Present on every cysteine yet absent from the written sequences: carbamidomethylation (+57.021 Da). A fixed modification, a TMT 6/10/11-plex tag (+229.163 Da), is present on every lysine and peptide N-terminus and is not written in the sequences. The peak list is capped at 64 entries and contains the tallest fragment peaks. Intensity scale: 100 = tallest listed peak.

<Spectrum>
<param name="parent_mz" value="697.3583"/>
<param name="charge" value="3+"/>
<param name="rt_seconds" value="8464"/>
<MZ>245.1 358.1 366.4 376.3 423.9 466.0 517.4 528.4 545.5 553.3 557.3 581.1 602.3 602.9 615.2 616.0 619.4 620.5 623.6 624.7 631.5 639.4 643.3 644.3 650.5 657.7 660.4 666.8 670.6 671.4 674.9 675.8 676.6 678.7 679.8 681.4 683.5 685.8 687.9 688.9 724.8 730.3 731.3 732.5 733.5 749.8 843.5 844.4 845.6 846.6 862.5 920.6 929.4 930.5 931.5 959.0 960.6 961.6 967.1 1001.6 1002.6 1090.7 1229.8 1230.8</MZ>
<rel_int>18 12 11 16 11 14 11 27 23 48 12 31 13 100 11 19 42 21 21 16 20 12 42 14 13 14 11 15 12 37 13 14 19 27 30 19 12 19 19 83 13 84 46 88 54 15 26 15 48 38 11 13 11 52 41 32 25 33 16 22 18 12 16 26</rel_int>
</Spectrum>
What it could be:
* ELFILDEASLSDTHDR (confidence 0.99)
Formula: C88[13C]4H145N22[15N]O32; Theoretical neutral mass: 2089.0531 Da; Precursor mass error: +0.0 ppm; Explained intensity: 42%; From protein: DNA repair and recombination protein RAD54-like (RAD54L, Q92698); Residues: 663-678; Taxon: Homo sapiens
Fragment annotation: 466.0 = y8++; 528.4 = y4; 581.1 = b8++; 619.4 = b3; 620.5 = b3 iso1; 623.6 = y11++; 643.3 = y5; 644.3 = y5 iso1; 679.8 = y12++; 730.3 = y6; 731.3 = y6 iso1; 732.5 = b4; 733.5 = b4 iso1; 843.5 = y7; 844.4 = y7 iso1; 845.6 = b5; 930.5 = y8; 960.6 = b6; 1001.6 = y9

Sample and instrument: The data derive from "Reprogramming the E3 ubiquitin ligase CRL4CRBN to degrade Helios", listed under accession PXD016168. Sample organism: Homo sapiens. Experimental condition: run type: fraction series; strain: Jurkat; material: cells; health: T-cell acute lymphoblastic leukemia cell line; time: 4 hours; tmt channels: vehicle (DMSO) x3, ALV1 1 µM, ALV2 1 µM; fraction: 17. Protein cleavage by trypsin. Data were collected with CID fragmentation on Orbitrap Fusion Lumos. Fragment m/z values are accurate only to about 0.5.